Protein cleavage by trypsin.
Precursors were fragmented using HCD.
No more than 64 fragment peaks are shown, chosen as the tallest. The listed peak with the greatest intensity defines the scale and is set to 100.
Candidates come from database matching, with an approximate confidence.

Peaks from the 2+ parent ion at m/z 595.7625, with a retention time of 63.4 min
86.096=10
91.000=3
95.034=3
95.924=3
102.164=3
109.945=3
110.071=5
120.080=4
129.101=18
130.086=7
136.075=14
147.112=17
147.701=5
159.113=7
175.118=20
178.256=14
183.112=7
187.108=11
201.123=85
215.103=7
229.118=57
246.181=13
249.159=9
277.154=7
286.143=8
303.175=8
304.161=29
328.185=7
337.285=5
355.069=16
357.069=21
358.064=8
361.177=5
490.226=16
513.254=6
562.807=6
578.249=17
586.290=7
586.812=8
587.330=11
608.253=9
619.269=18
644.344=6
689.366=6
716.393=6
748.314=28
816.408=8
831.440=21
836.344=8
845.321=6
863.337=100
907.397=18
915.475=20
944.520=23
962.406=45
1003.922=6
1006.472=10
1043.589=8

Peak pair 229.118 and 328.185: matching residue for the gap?
Gap of 99.067 observed, consistent with residue mass 99.068 for valine (V).

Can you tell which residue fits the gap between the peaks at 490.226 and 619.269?
Difference 129.043, in line with glutamate (E) (residue mass 129.043).

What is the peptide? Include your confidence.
{"DLVDEEADER": "firm, 99%"}

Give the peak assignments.
- y1 +R, 175.118
- y2 +E, 304.161
- y4 +AD, 490.226
- y5 +E, 619.269
- y6 +E, 748.314
- y7 +D, 863.337
- y8 +V, 962.406
- b2 +DL, 229.118
- b3 +V, 328.185
- y7-18, 845.321
- a2, 201.123
- internal VD-28, 187.108
- internal VD, 215.103
- imm(L/I), 86.096

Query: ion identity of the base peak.
The m/z 863.337 peak is y7, meaning the last 7 residues (DEEADER), charge 1+.